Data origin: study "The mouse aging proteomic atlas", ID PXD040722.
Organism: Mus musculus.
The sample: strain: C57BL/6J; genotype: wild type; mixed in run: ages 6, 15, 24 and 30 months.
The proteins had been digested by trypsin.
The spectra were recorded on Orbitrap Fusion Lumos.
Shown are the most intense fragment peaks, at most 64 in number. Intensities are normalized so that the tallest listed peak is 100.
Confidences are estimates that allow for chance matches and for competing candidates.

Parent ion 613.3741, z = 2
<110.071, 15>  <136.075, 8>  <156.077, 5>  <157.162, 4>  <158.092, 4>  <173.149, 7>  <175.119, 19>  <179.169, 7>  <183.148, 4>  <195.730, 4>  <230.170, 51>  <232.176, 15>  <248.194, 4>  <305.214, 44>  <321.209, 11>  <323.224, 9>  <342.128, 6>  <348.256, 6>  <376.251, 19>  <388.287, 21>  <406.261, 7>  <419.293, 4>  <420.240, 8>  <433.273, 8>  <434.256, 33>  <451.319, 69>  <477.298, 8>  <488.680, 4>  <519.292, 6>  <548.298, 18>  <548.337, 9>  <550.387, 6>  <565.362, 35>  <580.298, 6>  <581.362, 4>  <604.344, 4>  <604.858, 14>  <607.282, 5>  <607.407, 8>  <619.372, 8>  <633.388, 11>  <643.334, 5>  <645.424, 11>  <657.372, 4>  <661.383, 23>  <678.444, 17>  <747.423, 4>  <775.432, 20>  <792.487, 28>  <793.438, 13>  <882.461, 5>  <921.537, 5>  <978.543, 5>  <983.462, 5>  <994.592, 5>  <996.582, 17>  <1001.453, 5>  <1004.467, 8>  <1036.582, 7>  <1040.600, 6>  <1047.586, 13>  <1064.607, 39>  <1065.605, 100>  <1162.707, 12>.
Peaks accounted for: 451.319: y1+ +K[TMTpro], 550.387: y2+ +V, 607.407: y3+ +G, 678.444: y4+ +A, 420.240: b1+ +[TMTpro]-D, 548.298: b3+ +GA, 775.432: b6+ +AGV, 604.858: parent-NH3++, 305.214: whole tag
Proposed sequence: [TMTpro]-DGAAGVK[TMTpro]
Confidence: 0.90
Other contenders: none
Theoretical neutral mass: 1224.7323 Da | Error: +1.1 ppm | Intensity explained: 23% | Source protein: Collagen alpha-1(II) chain (Col2a1, P28481) | Species: Mus musculus